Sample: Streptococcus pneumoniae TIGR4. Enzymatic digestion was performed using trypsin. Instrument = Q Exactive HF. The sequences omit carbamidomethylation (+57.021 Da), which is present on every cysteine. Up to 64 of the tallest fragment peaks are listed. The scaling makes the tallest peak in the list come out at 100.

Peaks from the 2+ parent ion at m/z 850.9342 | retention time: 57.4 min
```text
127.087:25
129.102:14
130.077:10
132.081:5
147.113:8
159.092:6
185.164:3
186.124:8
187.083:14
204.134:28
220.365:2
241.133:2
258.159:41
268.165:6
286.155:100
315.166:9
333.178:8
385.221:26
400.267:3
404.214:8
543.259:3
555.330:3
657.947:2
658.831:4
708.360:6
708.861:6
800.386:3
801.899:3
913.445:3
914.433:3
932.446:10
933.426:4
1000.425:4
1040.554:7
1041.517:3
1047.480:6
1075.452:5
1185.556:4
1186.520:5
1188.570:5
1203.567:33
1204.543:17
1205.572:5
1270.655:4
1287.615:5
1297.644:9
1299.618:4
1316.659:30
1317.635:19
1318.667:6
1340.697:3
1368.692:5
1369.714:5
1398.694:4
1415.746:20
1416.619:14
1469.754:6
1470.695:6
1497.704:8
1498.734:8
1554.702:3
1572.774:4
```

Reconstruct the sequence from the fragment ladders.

The 2+ precursor at m/z 850.9342 corresponds to a neutral mass of 1699.854 Da.

y series from the C-terminal end, starting value H2O + H+ (19.018):
y1 147.113: +128.095 = K
y2 204.134: +57.021 = G
y3 333.178: +129.044 = E
y4 404.214: +71.036 = A
y(n) 932.446: +528.232 = a gap, left open
y(n) 1047.480: +115.034 = D
y(n) 1203.567: +156.087 = a gap that may be R, or G + V (this step gives no order)
y(n) 1316.659: +113.092 = L/I
Intact peptide (MH+) less the final y ion: 384.20 = a gap, left open

Beginning at a proton (1.007), read the b ions from the N-terminus:
b2 286.155: +285.148 = a gap that may be E + R, or V + W (this step gives no order)
b3 385.221: +99.066 = V
b5 555.330: +170.109 = a gap that may be A + V, or G + L/I (this step gives no order)
b(n) 1040.554: +485.224 = a gap, left open
b(n) 1297.644: +257.090 = a gap that may be C(+57.02) + P, or E + Q (this step gives no order)
b(n) 1368.692: +71.048 = A
Step from the last b ion to MH+ less water: 314.16 = a gap that may be K + W (this step gives no order)

The complement of y 1203.567 lies 57.03 from b 555.330: G
The complement of y 1047.480 lies 99.06 from b 555.330: V
The complement of y 932.446 lies 271.13 from b 1040.554: a gap that may be D + R (this step gives no order)

That gives [gap 285.148]VLGVD[gap 271.13][gap 257.090]AEGK; these steps do not settle the rest. Read L as L or I.

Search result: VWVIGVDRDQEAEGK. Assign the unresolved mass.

The gap of 285.148 is VW, calculated 285.148.
The gap of 271.13 is RD, calculated 271.128.
The gap of 257.090 is QE, calculated 257.101.
Total: 1699.853 Da calculated, 1699.854 Da from the precursor.

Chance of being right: 0.99
Peak labels: y1 (147.113), y2 (204.134), y3 (333.178), y4 (404.214), y8 (932.446), y9 (1047.480), y11 (1203.567), y12 (1316.659), y12++ (658.831), y13++ (708.360), b2 (286.155), b3 (385.221), b5 (555.330), b9 (1040.554), b11 (1297.644), b12 (1368.692), y1-H2O (129.102), y2-H2O (186.124), y3-H2O (315.166), y8-H2O (914.433), y11-H2O (1185.556), y11-NH3 (1186.520), y12-NH3 (1299.618), y13-NH3 (1398.694), a2 (258.159), a12 (1340.697), immonium W (159.092), y13++ isotope (708.861)